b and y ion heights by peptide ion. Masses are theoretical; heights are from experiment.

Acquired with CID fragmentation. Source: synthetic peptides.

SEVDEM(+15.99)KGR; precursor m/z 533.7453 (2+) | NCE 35
MZ 175.119 | intensity 385 | annotation y1+
MZ 217.082 | intensity 2951 | annotation b2+
MZ 232.140 | intensity 972 | annotation y2+
MZ 254.139 | intensity 82 | annotation y4++
MZ 316.150 | intensity 466 | annotation b3+
MZ 318.660 | intensity 285 | annotation y5++
MZ 360.235 | intensity 513 | annotation y3+
MZ 376.174 | intensity 1111 | annotation y6++
MZ 418.179 | intensity 383 | annotation b7++
MZ 425.708 | intensity 9999 | annotation y7++
MZ 431.177 | intensity 865 | annotation b4+
MZ 446.689 | intensity 264 | annotation b8++
MZ 490.229 | intensity 1357 | annotation y8++
MZ 507.271 | intensity 1929 | annotation y4+
MZ 560.220 | intensity 249 | annotation b5+
MZ 636.313 | intensity 2351 | annotation y5+
MZ 707.255 | intensity 319 | annotation b6+
MZ 751.340 | intensity 3703 | annotation y6+
MZ 835.350 | intensity 231 | annotation b7+
MZ 850.409 | intensity 2441 | annotation y7+
MZ 892.372 | intensity 400 | annotation b8+

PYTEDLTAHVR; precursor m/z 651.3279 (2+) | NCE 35
MZ 261.123 | intensity 1850 | annotation b2+
MZ 274.187 | intensity 846 | annotation y2+
MZ 292.169 | intensity 85 | annotation y5++
MZ 348.711 | intensity 142 | annotation y6++
MZ 362.171 | intensity 1182 | annotation b3+
MZ 406.225 | intensity 245 | annotation y7++
MZ 411.246 | intensity 2566 | annotation y3+
MZ 470.746 | intensity 173 | annotation y8++
MZ 482.283 | intensity 3672 | annotation y4+
MZ 491.214 | intensity 1246 | annotation b4+
MZ 521.270 | intensity 4941 | annotation y9++
MZ 564.272 | intensity 298 | annotation b10++
MZ 583.331 | intensity 5263 | annotation y5+
MZ 602.801 | intensity 3733 | annotation y10++
MZ 606.241 | intensity 3652 | annotation b5+
MZ 696.415 | intensity 6215 | annotation y6+
MZ 719.325 | intensity 1062 | annotation b6+
MZ 811.442 | intensity 5258 | annotation y7+
MZ 820.372 | intensity 638 | annotation b7+
MZ 891.409 | intensity 657 | annotation b8+
MZ 940.485 | intensity 3886 | annotation y8+
MZ 1028.468 | intensity 1290 | annotation b9+
MZ 1041.532 | intensity 9999 | annotation y9+
MZ 1127.537 | intensity 1589 | annotation b10+
MZ 1204.596 | intensity 922 | annotation y10+

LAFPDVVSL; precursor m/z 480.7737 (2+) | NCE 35
MZ 185.128 | intensity 514 | annotation b2+
MZ 219.134 | intensity 5981 | annotation y2+
MZ 318.202 | intensity 4899 | annotation y3+
MZ 332.197 | intensity 1651 | annotation b3+
MZ 417.271 | intensity 599 | annotation y4+
MZ 429.250 | intensity 341 | annotation b4+
MZ 532.298 | intensity 368 | annotation y5+
MZ 544.277 | intensity 394 | annotation b5+
MZ 629.350 | intensity 2473 | annotation y6+
MZ 643.345 | intensity 8095 | annotation b6+
MZ 742.413 | intensity 9999 | annotation b7+
MZ 776.419 | intensity 671 | annotation y7+
MZ 829.445 | intensity 3274 | annotation b8+
MZ 847.456 | intensity 117 | annotation y8+

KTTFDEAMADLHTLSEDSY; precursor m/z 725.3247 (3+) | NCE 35
MZ 230.150 | intensity 14 | annotation b2+
MZ 269.113 | intensity 408 | annotation y2+
MZ 297.150 | intensity 34 | annotation b5++
MZ 331.198 | intensity 29 | annotation b3+
MZ 384.140 | intensity 549 | annotation y3+
MZ 397.190 | intensity 45 | annotation b7++
MZ 462.710 | intensity 58 | annotation b8++
MZ 476.206 | intensity 27 | annotation y8++
MZ 478.266 | intensity 80 | annotation b4+
MZ 498.229 | intensity 145 | annotation b9++
MZ 513.183 | intensity 275 | annotation y4+
MZ 532.748 | intensity 33 | annotation y9++
MZ 555.742 | intensity 194 | annotation b10++
MZ 590.262 | intensity 334 | annotation y10++
MZ 593.293 | intensity 124 | annotation b5+
MZ 600.215 | intensity 953 | annotation y5+
MZ 612.284 | intensity 705 | annotation b11++
MZ 625.780 | intensity 248 | annotation y11++
MZ 680.814 | intensity 366 | annotation b12++
MZ 691.301 | intensity 107 | annotation y12++
MZ 713.299 | intensity 1714 | annotation y6+
MZ 731.338 | intensity 104 | annotation b13++
MZ 787.880 | intensity 5297 | annotation b14++
MZ 791.341 | intensity 75 | annotation y14++
MZ 793.373 | intensity 176 | annotation b7+
MZ 814.346 | intensity 116 | annotation y7+
MZ 831.396 | intensity 2756 | annotation b15++
MZ 895.917 | intensity 6445 | annotation b16++
MZ 924.413 | intensity 260 | annotation b8+
MZ 951.405 | intensity 87 | annotation y8+
MZ 953.430 | intensity 4191 | annotation b17++
MZ 995.450 | intensity 122 | annotation b9+
MZ 996.946 | intensity 9999 | annotation b18++
MZ 1023.436 | intensity 126 | annotation y18++
MZ 1064.490 | intensity 47 | annotation y9+
MZ 1110.477 | intensity 218 | annotation b10+
MZ 1179.516 | intensity 46 | annotation y10+
MZ 1223.561 | intensity 106 | annotation b11+
MZ 1250.554 | intensity 22 | annotation y11+
MZ 1360.620 | intensity 8 | annotation b12+
MZ 1381.594 | intensity 4 | annotation y12+
MZ 1574.752 | intensity 1 | annotation b14+

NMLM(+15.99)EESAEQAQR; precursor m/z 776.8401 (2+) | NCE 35
MZ 246.091 | intensity 978 | annotation b2+
MZ 303.178 | intensity 1965 | annotation y2+
MZ 351.680 | intensity 15 | annotation y6++
MZ 359.175 | intensity 2995 | annotation b3+
MZ 374.215 | intensity 3969 | annotation y3+
MZ 395.196 | intensity 13 | annotation y7++
MZ 502.273 | intensity 6655 | annotation y4+
MZ 506.210 | intensity 2452 | annotation b4+
MZ 524.239 | intensity 36 | annotation y9++
MZ 597.756 | intensity 787 | annotation y10++
MZ 631.316 | intensity 6796 | annotation y5+
MZ 635.253 | intensity 1831 | annotation b5+
MZ 654.298 | intensity 9999 | annotation y11++
MZ 702.353 | intensity 5468 | annotation y6+
MZ 719.819 | intensity 1273 | annotation y12++
MZ 764.295 | intensity 3786 | annotation b6+
MZ 789.385 | intensity 9306 | annotation y7+
MZ 851.327 | intensity 1819 | annotation b7+
MZ 918.428 | intensity 5556 | annotation y8+
MZ 922.365 | intensity 2001 | annotation b8+
MZ 1047.470 | intensity 7807 | annotation y9+
MZ 1051.407 | intensity 3164 | annotation b9+
MZ 1179.466 | intensity 3340 | annotation b10+
MZ 1194.505 | intensity 8778 | annotation y10+
MZ 1250.503 | intensity 2356 | annotation b11+
MZ 1307.590 | intensity 2812 | annotation y11+
MZ 1378.561 | intensity 3364 | annotation b12+
MZ 1438.630 | intensity 30 | annotation y12+

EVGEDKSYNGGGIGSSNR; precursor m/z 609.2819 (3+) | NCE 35
MZ 175.119 | intensity 10 | annotation y1+
MZ 188.601 | intensity 2 | annotation y3++
MZ 229.118 | intensity 159 | annotation b2+
MZ 232.117 | intensity 13 | annotation y4++
MZ 260.627 | intensity 23 | annotation y5++
MZ 286.140 | intensity 48 | annotation b3+
MZ 289.162 | intensity 91 | annotation y2+
MZ 317.169 | intensity 207 | annotation y6++
MZ 345.680 | intensity 85 | annotation y7++
MZ 373.172 | intensity 17 | annotation b7++
MZ 374.191 | intensity 85 | annotation y8++
MZ 376.194 | intensity 488 | annotation y3+
MZ 402.702 | intensity 227 | annotation y9++
MZ 415.182 | intensity 69 | annotation b4+
MZ 454.703 | intensity 9 | annotation b8++
MZ 459.723 | intensity 208 | annotation y10++
MZ 463.226 | intensity 1089 | annotation y4+
MZ 520.247 | intensity 9999 | annotation y5+
MZ 530.209 | intensity 82 | annotation b5+
MZ 540.236 | intensity 152 | annotation b10++
MZ 541.255 | intensity 54 | annotation y11++
MZ 568.746 | intensity 145 | annotation b11++
MZ 584.771 | intensity 85 | annotation y12++
MZ 597.257 | intensity 4094 | annotation b12++
MZ 633.331 | intensity 421 | annotation y6+
MZ 648.818 | intensity 104 | annotation y13++
MZ 653.799 | intensity 1162 | annotation b13++
MZ 658.304 | intensity 69 | annotation b6+
MZ 682.310 | intensity 141 | annotation b14++
MZ 690.353 | intensity 323 | annotation y7+
MZ 706.332 | intensity 221 | annotation y14++
MZ 725.826 | intensity 189 | annotation b15++
MZ 745.336 | intensity 49 | annotation b7+
MZ 747.374 | intensity 229 | annotation y8+
MZ 769.342 | intensity 47 | annotation b16++
MZ 770.853 | intensity 105 | annotation y15++
MZ 799.364 | intensity 2236 | annotation y16++
MZ 804.396 | intensity 224 | annotation y9+
MZ 826.363 | intensity 21 | annotation b17++
MZ 848.898 | intensity 71 | annotation y17++
MZ 908.400 | intensity 104 | annotation b8+
MZ 918.439 | intensity 57 | annotation y10+
MZ 1022.443 | intensity 54 | annotation b9+
MZ 1079.464 | intensity 42 | annotation b10+
MZ 1081.502 | intensity 2 | annotation y11+
MZ 1136.485 | intensity 31 | annotation b11+
MZ 1193.507 | intensity 298 | annotation b12+
MZ 1306.591 | intensity 5 | annotation b13+